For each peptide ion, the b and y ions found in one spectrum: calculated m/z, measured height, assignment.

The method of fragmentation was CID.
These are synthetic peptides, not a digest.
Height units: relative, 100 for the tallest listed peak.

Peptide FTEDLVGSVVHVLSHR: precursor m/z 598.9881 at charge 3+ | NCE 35
773.920|100 y14++
545.809|43 y10++
709.399|42 y13++
824.444|33 y15++
651.886|12 y12++
249.123|10 b2
517.299|8 y9++
748.421|8 y6
512.294|7 y4
705.345|7 b6
399.210|4 y3
493.193|4 b4
611.362|4 y5
374.714|3 y6++
424.248|3 y7++
473.783|3 y8++
847.490|3 y7
606.277|2 b5
810.923|2 b15++
312.178|1 y2
378.166|1 b3
642.335|1 b12++
762.367|1 b7

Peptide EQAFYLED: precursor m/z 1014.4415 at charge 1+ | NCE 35
881.404|100 b7
752.361|71 b6
639.277|27 b5
686.303|16 y5
539.235|14 y4
757.340|14 y6
476.214|5 b4
376.171|2 y3
885.399|2 y7

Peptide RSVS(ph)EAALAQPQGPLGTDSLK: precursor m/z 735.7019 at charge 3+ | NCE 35
556.801|100 y11++
1112.595|56 y11
781.324|30 b7
1093.504|30 b10
483.226|23 b9++
447.708|21 b8++
894.408|19 b8
547.255|15 b10++
620.325|14 y6
887.483|12 y9
965.445|12 b9
688.322|11 b13++
656.349|8 y13++
712.891|8 y14++
830.462|8 y8
391.166|7 b7++
659.811|7 b12++
639.250|6 b5
710.287|5 b6
1029.996|5 b20++
462.256|3 y4
793.390|3 b15++
929.938|3 b18++
981.483|3 y19++
1240.653|3 y12
347.229|2 y3
415.735|2 y8++
563.304|2 y5
595.782|2 b11++
872.425|2 b17++
1015.542|2 y10
444.245|1 y9++
783.928|1 y16++
931.948|1 y18++
973.454|1 b19++
1311.690|1 y13

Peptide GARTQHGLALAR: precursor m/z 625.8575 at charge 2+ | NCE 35
446.741|100 b9++
1076.596|68 b11
600.383|62 y6
966.548|54 y9
737.442|51 y7
538.802|41 b11++
411.222|38 b8++
503.283|35 b10++
865.500|30 y8
892.475|24 b9
354.680|19 b7++
369.224|19 y7++
561.828|19 y10++
821.438|19 b8
285.167|16 b3
430.277|16 y4
1005.559|16 b10
514.273|14 b5
651.332|14 b6
246.156|8 y2
359.240|8 y3
483.778|8 y9++
543.361|8 y5
597.347|8 y11++
708.354|8 b7
1122.649|8 y10
386.215|5 b4
175.119|3 y1

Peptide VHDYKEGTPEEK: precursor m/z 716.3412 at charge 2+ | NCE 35
1195.548|100 y10
666.807|93 y11++
643.320|41 b5
1080.521|38 y9
352.162|37 b3
603.298|34 y5
789.362|33 y7
917.457|29 y8
502.251|28 y4
237.135|24 b2
1156.527|24 b10
515.225|22 b4
660.320|22 y6
930.432|22 b8
598.278|16 y10++
276.155|13 y2
772.362|13 b6
540.764|12 y9++
1285.570|10 b11
405.198|9 y3
829.384|9 b7
578.767|8 b10++
514.246|7 b9++
386.685|5 b6++
1332.607|2 y11
395.185|1 y7++

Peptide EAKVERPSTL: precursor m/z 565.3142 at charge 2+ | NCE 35
557.293|100 b5
702.378|21 y6
465.274|18 y8++
500.793|18 y9++
801.446|16 y7
417.234|8 y4
573.336|8 y5
428.250|5 b4
499.767|5 b9++
713.394|3 b6

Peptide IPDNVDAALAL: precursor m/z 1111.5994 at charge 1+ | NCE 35
980.505|100 b10
796.384|74 b8
909.468|66 b9
654.309|24 b6
725.346|10 b7
539.282|9 b5
998.515|7 y10
440.214|2 b4
901.463|1 y9

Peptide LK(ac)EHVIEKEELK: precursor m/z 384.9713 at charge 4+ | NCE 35
475.265|100 y11+++
444.755|43 y7++
550.298|25 b4
375.549|19 y9+++
494.290|19 y8++
418.563|17 y10+++
260.197|16 y2
329.862|15 y8+++
275.653|14 b4++
284.197|10 b2
147.113|8 y1
325.187|8 b5++
464.257|8 b11+++
518.282|7 y4
426.563|5 b10+++
446.250|5 b7++
323.692|4 y5++
562.819|4 y9++
646.377|4 y5
649.367|4 b5
639.340|3 b10++
388.213|2 y6++
510.298|2 b8++
762.451|2 b6
775.420|2 y6
130.602|1 y2++
195.123|1 y3++
259.645|1 y4++
389.239|1 y3
574.819|1 b9++
891.493|1 b7

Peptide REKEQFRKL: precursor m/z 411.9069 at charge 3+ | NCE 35
543.289|100 b4
563.366|100 y4
487.762|64 b7++
551.809|64 b8++
286.151|57 b2
346.216|43 y5++
272.148|36 b4++
691.425|36 y5
474.785|29 y7++
260.197|14 y2
336.177|14 b5++
414.246|14 b3
416.298|14 y3
539.306|14 y8++
282.187|7 y4++

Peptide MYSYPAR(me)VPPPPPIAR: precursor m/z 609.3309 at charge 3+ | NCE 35
766.441|100 y14++
641.393|56 y12++
422.756|48 y8++
982.482|22 b8
540.271|19 b9++
722.925|15 y13++
844.504|15 y8
747.451|14 y7
491.744|12 b8++
588.797|11 b10++
295.111|10 b2
650.398|8 y6
847.972|8 y15++
374.229|6 y7++
553.346|6 y5
325.703|5 y6++
637.324|4 b11++
382.143|3 b3
545.206|3 b4
557.348|3 y10++
442.210|2 b7++
456.293|1 y4
472.290|1 y9++
685.850|1 b12++
790.918|1 b14++